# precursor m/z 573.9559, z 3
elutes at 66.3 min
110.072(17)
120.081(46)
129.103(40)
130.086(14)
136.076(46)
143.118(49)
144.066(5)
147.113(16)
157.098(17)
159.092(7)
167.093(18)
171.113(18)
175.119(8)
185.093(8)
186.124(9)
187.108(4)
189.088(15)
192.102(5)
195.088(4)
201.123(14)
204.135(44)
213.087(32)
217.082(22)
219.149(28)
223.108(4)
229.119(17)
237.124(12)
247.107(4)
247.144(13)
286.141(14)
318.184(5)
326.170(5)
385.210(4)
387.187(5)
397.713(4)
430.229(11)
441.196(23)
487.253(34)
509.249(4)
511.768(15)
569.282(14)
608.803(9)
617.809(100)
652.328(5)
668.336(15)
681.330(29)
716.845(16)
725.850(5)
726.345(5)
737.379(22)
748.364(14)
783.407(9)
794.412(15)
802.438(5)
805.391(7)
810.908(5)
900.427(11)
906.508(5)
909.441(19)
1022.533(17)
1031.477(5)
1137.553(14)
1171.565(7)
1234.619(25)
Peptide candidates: {"VGIDTPDIDIH(cam)GPEGK": "90%"}
Formula: C74H118N20O27
Theoretical neutral mass: 1718.8475 Da
Precursor error: -1.0 ppm
Intensity explained: 74%
Protein's organism: Homo sapiens
What each peak is:
147.11 → y_1
204.14 → y_2
167.09 → y_3^2
430.23 → y_4
487.25 → y_5
681.33 → y_6
794.41 → y_7
397.71 → y_7^2
909.44 → y_8
1022.53 → y_9
511.77 → y_9^2
1137.55 → y_10
569.28 → y_10^2
1234.62 → y_11
617.81 → y_11^2
668.34 → y_12^2
725.85 → y_13^2
810.91 → y_15^2
157.10 → b_2
385.21 → b_4
130.09 → y_1-NH3
186.12 → y_2-H2O
187.11 → y_2-NH3
608.80 → y_11-H2O^2
716.85 → y_13-H2O^2
129.10 → a_2
143.12 → internal-GI-CO
171.11 → internal-GI
185.09 → internal-PD-CO
189.09 → internal-DT-CO
201.12 → internal-ID-CO
213.09 → internal-PD
217.08 → internal-DT
229.12 → internal-ID
286.14 → internal-GID
326.17 → internal-PDI
387.19 → internal-GIDT
441.20 → internal-PDID
748.36 → internal-PDIDIH(cam)
110.07 → H immonium
726.35 → y_13^2 13C

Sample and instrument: Sampled organism(s): Homo sapiens. Recorded for this sample: material: brain tumor tissue; clinical group: meningioma. The protease here was trypsin. The instrument in this experiment was Q Exactive; ions were fragmented by HCD.